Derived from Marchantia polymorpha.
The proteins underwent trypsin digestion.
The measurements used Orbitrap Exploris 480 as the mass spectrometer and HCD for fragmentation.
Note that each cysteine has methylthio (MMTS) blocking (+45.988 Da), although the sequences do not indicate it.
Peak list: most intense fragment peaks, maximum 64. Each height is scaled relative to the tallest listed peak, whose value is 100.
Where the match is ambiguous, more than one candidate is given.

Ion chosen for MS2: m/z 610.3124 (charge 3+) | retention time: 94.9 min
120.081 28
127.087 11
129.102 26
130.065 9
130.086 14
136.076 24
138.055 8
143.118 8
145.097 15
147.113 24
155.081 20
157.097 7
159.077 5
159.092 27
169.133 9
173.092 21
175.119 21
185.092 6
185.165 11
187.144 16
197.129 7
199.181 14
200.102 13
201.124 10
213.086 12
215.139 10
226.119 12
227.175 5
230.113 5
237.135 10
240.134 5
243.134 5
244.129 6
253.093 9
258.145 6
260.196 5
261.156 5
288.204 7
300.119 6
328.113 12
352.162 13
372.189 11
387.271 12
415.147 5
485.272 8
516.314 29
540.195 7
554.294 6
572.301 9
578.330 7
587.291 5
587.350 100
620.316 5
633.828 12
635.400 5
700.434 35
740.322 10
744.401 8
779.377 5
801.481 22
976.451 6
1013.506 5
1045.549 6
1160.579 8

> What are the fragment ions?
175.119 -> y(1) +R | 288.204 -> y(2) +L | 387.271 -> y(3) +V | 516.314 -> y(4) +E | 587.350 -> y(5) +A | 700.434 -> y(6) +I | 801.481 -> y(7) +T | 1045.549 -> y(9) +DE | 1160.579 -> y(10) +D | 173.092 -> b(2) +TA | 244.129 -> b(3) +A | 372.189 -> b(4) +Q | 485.272 -> b(5) +L | 572.301 -> b(6) +S | 620.316 -> y(11)-H2O++ | 155.081 -> b(2)-H2O | 226.119 -> b(3)-H2O | 554.294 -> b(6)-H2O | 145.097 -> a(2) | 157.097 -> internal SP-CO | 185.092 -> internal SP | 187.144 -> internal TI-CO | 197.129 -> internal TI-H2O | 200.102 -> internal AQ | 201.124 -> internal LS | 213.086 -> internal PD | 215.139 -> internal TI | 300.119 -> internal SPD | 328.113 -> internal PDD | 415.147 -> internal SPDD

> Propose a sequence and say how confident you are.
- TAAQLSPDDETIAEVLR [very strong]

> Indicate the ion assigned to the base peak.
The ion y(5) gives the peak at m/z 587.350; it corresponds to the last 5 residues (AEVLR), charge 1+.

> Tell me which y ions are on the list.
y1, y2, y3, y4, y5, y6, y7, y9 and y10.